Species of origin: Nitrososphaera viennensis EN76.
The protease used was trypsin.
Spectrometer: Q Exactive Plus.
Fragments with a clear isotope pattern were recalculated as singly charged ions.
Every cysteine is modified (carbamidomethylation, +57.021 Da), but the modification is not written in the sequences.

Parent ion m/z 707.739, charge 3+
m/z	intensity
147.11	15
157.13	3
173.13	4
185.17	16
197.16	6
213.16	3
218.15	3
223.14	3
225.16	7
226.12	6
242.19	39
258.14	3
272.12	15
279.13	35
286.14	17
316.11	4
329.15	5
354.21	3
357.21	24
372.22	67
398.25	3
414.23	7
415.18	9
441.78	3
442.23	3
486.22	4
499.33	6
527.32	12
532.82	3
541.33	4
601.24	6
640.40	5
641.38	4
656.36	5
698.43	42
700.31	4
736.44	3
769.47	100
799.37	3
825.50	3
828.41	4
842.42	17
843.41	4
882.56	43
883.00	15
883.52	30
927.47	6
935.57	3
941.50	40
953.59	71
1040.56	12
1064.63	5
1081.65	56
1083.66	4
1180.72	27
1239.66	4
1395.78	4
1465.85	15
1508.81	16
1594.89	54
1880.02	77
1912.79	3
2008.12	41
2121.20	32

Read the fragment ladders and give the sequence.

With m/z 707.739 and charge 3+, the precursor has a neutral mass of 2120.195 Da.

Beginning at water plus a proton (19.018), read the y ions from the C-terminus:
y1 147.11: +128.09 = K
y2 218.15: +71.04 = A
y4 372.22: +154.07 = tentatively G + P, order unknown
y? 698.43: +326.21 = a stretch that the mass alone does not identify
y? 769.47: +71.04 = A
y? 882.56: +113.09 = L/I
y? 953.59: +71.03 = A
y? 1081.65: +128.06 = Q
y? 1180.72: +99.07 = V
y? 1465.85: +285.13 = tentatively E + R, or V + W, order unknown
y? 1594.89: +129.04 = E
y? 1880.02: +285.13 = tentatively E + R, or V + W, order unknown
y? 2008.12: +128.10 = K
Mass difference, last y ion to MH+: 113.08 = L/I

From the N-terminus, the b series, with one proton (1.007) as its origin:
b2 242.19: +241.18 = tentatively K + L/I, order unknown
b3 357.21: +115.02 = D
b4 414.23: +57.02 = G
b5 527.32: +113.09 = L/I
b6 656.36: +129.04 = E
b? 842.42: +186.06 = tentatively W, or A + D, or E + G, order unknown
b? 941.50: +99.08 = V
b? 1040.56: +99.06 = V
b? 1239.66: +199.10 = tentatively A + Q, order unknown

Together the steps give LKDGLE<gap 186.06>VVQALA<gap 326.21><gap 154.07>AK, with each open stretch written as its mass. Leu and Ile weigh the same, so both are written L.

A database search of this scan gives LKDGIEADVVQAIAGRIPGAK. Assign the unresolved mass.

- AD: calculated 186.064, observed 186.06
- GRI: calculated 326.207, observed 326.21
- PG: calculated 154.074, observed 154.07
Whole peptide: calculated 2120.195 Da, measured 2120.195.

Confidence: secure
Explained peaks: 147.11 [y1]; 218.15 [y2]; 225.16 [b2-17]; 226.12 [int. PGA]; 242.19 [b2]; 258.14 [y3-17]; 286.14 [int. DGI]; 316.11 [int. EAD]; 354.21 [y4-18]; 357.21 [b3]; 372.22 [y4]; 398.25 [int. IAGR]; 414.23 [b4]; 415.18 [int. DGIE]; 441.78 [y9^2]; 442.23 [int. DVVQ]; 499.33 [a5]; 527.32 [b5]; 532.82 [y11-17^2]; 541.33 [y11^2]; 640.40 [y13^2]; 656.36 [b6]; 698.43 [y7]; 769.47 [y8]; 842.42 [b8]; 882.56 [y9]; 883.00 [y18^2]; 941.50 [b9]; 953.59 [y10]; 1040.56 [b10]; 1064.63 [y11-17]; 1081.65 [y11]; 1180.72 [y12]; 1239.66 [b12]; 1465.85 [y15]; 1594.89 [y16]; 1880.02 [y19]; 2008.12 [y20]; 2121.20 [precursor]